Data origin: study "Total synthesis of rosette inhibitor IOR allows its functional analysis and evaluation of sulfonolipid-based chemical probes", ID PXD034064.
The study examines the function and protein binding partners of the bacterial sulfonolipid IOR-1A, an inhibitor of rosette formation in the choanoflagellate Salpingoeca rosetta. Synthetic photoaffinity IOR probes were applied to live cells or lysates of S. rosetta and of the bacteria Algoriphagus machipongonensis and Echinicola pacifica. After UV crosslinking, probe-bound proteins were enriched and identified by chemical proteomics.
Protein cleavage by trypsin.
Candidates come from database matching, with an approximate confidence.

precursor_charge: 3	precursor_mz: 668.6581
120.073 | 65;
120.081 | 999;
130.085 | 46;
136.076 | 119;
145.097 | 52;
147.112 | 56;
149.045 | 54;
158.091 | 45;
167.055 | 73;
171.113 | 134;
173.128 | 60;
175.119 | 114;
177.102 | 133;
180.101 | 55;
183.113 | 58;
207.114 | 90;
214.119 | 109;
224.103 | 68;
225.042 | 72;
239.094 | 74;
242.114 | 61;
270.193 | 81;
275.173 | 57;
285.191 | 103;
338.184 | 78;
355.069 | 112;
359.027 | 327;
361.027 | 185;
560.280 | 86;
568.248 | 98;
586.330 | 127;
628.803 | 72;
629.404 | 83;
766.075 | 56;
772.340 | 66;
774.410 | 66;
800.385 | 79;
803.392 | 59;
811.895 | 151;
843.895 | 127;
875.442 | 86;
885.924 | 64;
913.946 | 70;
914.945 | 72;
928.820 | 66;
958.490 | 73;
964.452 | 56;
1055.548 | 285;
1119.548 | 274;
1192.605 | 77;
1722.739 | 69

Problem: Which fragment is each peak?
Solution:
- immonium F, 120.081
- y1-17, 158.091
- b2, 171.113
- y1, 175.119
- y10^2, 560.280
- y5, 586.330
- y11^2, 628.803
- y7, 774.410
- y14^2, 800.385
- y15-64^2, 811.895
- y15^2, 843.895
- y9-64, 958.490
- b9-18, 964.452
- y10-64, 1055.548
- y10, 1119.548
- y11-64, 1192.605

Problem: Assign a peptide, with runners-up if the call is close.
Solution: LGFSSQQHPM(+15.99)TSTPVSQR (very high, 99%)

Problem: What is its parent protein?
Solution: Uncharacterized protein (PTSG_12550, F2UEC5, Salpingoeca rosetta), residues 588 to 605.

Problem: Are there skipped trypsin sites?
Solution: Missed cleavages: none.

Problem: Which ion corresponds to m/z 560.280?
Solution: The ion y10^2 gives the peak at m/z 560.280; it corresponds to the last 10 residues (PMTSTPVSQR), charge 2+.

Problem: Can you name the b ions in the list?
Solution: b2.